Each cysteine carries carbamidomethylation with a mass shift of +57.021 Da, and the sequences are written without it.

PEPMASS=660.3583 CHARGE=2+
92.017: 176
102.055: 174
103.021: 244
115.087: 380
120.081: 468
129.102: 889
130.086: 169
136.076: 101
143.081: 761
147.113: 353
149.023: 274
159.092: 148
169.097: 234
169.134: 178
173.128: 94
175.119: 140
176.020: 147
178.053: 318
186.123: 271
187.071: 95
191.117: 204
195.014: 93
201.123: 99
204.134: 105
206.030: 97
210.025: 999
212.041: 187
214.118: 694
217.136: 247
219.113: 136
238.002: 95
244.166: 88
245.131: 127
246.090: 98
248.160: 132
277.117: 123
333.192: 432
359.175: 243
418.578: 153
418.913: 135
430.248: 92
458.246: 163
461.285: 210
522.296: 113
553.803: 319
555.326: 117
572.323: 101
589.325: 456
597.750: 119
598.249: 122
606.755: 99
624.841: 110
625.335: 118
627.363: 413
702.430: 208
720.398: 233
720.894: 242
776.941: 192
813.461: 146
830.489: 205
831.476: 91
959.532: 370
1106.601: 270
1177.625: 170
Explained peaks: 147.113 = y(1), 333.192 = y(2), 461.285 = y(3), 702.430 = y(5), 830.489 = y(6), 959.532 = y(7), 1106.601 = y(8), 553.803 = y(8)++, 1177.625 = y(9), 589.325 = y(9)++, 624.841 = y(10)++, 143.081 = b(2), 214.118 = b(3), 129.102 = y(1)-H2O, 130.086 = y(1)-NH3, 572.323 = y(4)-NH3, 813.461 = y(6)-NH3, 115.087 = a(2), 186.123 = a(3), 191.117 = internal-AF-CO, 219.113 = internal-AF, 277.117 = internal-FE, 102.055 = imm(E), 120.081 = imm(F), 159.092 = imm(W)
Call: AAAFEQLQKWK
Confidence: almost certain
PTMs: none; Molecular formula: C62H94N16O16; Calculated monoisotopic mass: 1318.7034 Da; Precursor mass error: -1.0 ppm; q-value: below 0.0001; Measured neutral mass: 1318.702 Da

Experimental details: The study covers Homo sapiens and Mus musculus. Peptides were produced with trypsin as the protease. The experiment used Q Exactive as its mass spectrometer.